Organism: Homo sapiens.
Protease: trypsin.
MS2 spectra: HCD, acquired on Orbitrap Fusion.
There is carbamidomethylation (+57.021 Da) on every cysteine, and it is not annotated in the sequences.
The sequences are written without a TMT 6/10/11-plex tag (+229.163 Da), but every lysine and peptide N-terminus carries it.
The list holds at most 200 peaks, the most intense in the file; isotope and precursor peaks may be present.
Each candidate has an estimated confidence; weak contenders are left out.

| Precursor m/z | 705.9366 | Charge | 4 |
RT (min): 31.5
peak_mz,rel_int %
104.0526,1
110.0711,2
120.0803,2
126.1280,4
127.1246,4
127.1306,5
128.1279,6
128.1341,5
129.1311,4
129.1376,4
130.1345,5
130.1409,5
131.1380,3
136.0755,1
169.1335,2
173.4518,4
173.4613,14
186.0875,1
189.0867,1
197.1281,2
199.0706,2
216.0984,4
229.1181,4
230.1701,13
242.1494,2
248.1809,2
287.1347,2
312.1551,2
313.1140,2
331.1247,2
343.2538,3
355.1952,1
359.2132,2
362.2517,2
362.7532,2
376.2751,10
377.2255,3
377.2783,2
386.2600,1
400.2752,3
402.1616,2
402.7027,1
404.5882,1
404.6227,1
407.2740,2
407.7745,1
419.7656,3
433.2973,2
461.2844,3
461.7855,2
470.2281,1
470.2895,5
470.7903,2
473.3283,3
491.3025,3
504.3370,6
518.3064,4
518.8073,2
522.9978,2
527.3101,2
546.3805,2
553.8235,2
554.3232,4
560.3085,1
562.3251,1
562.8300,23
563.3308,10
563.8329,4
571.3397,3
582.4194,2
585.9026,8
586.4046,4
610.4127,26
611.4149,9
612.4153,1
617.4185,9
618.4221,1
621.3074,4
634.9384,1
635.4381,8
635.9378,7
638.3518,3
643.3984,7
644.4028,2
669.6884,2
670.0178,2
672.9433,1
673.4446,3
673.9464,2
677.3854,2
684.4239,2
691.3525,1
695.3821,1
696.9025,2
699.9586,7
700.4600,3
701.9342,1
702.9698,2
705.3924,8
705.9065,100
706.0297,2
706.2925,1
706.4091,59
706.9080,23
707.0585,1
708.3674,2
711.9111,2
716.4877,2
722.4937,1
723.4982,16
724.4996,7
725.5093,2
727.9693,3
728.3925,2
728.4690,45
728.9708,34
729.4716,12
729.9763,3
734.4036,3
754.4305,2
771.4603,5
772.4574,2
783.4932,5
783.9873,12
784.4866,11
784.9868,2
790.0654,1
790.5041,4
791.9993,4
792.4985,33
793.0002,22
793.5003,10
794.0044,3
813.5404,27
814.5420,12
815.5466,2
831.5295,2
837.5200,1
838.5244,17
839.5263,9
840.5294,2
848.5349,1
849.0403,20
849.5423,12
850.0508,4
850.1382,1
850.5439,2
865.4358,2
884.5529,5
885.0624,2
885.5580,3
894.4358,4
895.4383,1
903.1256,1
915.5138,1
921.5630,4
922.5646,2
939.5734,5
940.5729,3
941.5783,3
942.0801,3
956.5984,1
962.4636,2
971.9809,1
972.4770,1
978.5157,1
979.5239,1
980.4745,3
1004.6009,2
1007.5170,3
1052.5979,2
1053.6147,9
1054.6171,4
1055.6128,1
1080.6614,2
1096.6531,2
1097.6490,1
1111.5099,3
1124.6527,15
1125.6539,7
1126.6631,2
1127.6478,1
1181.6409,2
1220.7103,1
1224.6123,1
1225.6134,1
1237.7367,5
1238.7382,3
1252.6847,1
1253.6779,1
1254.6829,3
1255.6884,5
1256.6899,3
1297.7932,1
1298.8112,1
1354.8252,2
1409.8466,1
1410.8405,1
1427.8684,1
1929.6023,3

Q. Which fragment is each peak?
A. 376.2751: y1, 504.3370: y2, 617.4185: y3, 716.4877: y4, 813.5404: y5, 407.2740: y5²⁺, 585.9026: y6²⁺, 635.4381: y7²⁺, 699.9586: y8²⁺, 728.4690: y9²⁺, 792.4985: y10²⁺, 849.0403: y11²⁺, 884.5529: y12²⁺, 941.5783: y13²⁺, 343.2538: b1, 400.2752: b2, 610.4127: b4, 723.4982: b5, 838.5244: b6, 939.5734: b7, 1053.6147: b8, 1124.6527: b9, 1237.7367: b10, 1004.6009: b15²⁺, 783.4932: y10-H2O²⁺, 783.9873: y10-NH3²⁺, 921.5630: b7-H2O, 1220.7103: b10-NH3, 582.4194: a4, 1096.6531: a9, 169.1335: PV-CO internal, 186.0875: NA internal, 197.1281: PV internal, 216.0984: TN internal, 229.1181: LD internal, 242.1494: LQ internal, 287.1347: TNA internal, 313.1140: DTN-H2O internal, 331.1247: DTN internal, 402.1616: DTNA internal, 643.3984: GEVK internal, 230.1701: intact tag, 126.1280: reporter, 127.1246: reporter, 127.1306: reporter, 128.1279: reporter, 128.1341: reporter, 129.1311: reporter, 129.1376: reporter, 130.1345: reporter, 130.1409: reporter, 131.1380: reporter, 377.2783: y1+i, 407.7745: y5²⁺+i, 586.4046: y6²⁺+i, 611.4149: b4+i, 612.4153: b4+2i, 618.4221: y3+i, 635.9378: y7²⁺+i, 644.4028: GEVK internal+i, 700.4600: y8²⁺+i, 724.4996: b5+i, 725.5093: b5+2i, 728.9708: y9²⁺+i, 729.4716: y9²⁺+2i, 729.9763: y9²⁺+3i, 784.4866: y10-NH3²⁺+i, 784.9868: y10-NH3²⁺+2i, 793.0002: y10²⁺+i, 793.5003: y10²⁺+2i, 794.0044: y10²⁺+3i, 814.5420: y5+i, 815.5466: y5+2i, 839.5263: b6+i, 840.5294: b6+2i, 849.5423: y11²⁺+i, 850.0508: y11²⁺+2i, 885.0624: y12²⁺+i, 885.5580: y12²⁺+2i, 922.5646: b7-H2O+i, 940.5729: b7+i, 942.0801: y13²⁺+i, 1054.6171: b8+i, 1055.6128: b8+2i, 1097.6490: a9+i, 1125.6539: b9+i, 1126.6631: b9+2i, 1238.7382: b10+i

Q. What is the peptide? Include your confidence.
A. IGPILDTNALQGEVKPVLQK [0.99]
Probably co-isolated: EFDMILGK, 2+, precursor 705.91. Ions: 433.2973: y2, 546.3805: y3, 621.3074: b3, 790.5041: y5, 865.4358: b5, 978.5157: b6, 1052.5979: y7